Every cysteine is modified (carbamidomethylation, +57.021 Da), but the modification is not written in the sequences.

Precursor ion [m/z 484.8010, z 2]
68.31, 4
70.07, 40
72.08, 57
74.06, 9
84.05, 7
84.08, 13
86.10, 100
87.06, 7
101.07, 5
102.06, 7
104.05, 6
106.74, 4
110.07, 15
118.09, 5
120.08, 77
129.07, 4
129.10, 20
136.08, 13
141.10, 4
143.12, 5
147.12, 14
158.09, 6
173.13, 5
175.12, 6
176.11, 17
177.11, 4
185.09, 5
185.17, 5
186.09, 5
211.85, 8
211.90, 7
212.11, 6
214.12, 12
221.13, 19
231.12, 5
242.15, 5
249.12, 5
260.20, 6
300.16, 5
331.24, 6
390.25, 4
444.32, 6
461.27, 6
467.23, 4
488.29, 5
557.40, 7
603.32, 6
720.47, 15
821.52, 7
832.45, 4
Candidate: FTYLLALK
Reliability: almost certain, 98%
Competing matches: n/a
PTMs: none
Calculated mass: 967.5743 Da
Error: +13.6 ppm
Bonds covered: 7 of 7
Specificity: one end was not made by the enzyme
Interpreted peaks: 74.06 immonium T; 84.08 immonium K-NH3; 86.10 immonium L/I; 120.08 immonium F; 129.10 y1-H2O; 136.08 immonium Y; 147.12 y1; 221.13 a2; 231.12 b2-H2O; 249.12 b2; 260.20 y2; 331.24 y3; 444.32 y4; 557.40 y5; 720.47 y6; 821.52 y7

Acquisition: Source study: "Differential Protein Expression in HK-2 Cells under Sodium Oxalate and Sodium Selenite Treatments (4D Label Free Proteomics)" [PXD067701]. The sample comes from Homo sapiens. Experimental condition: strain: HK-2; material: cells. The protein sample was treated with trypsin for digestion. Spectra from Q Exactive, fragmentation method HCD.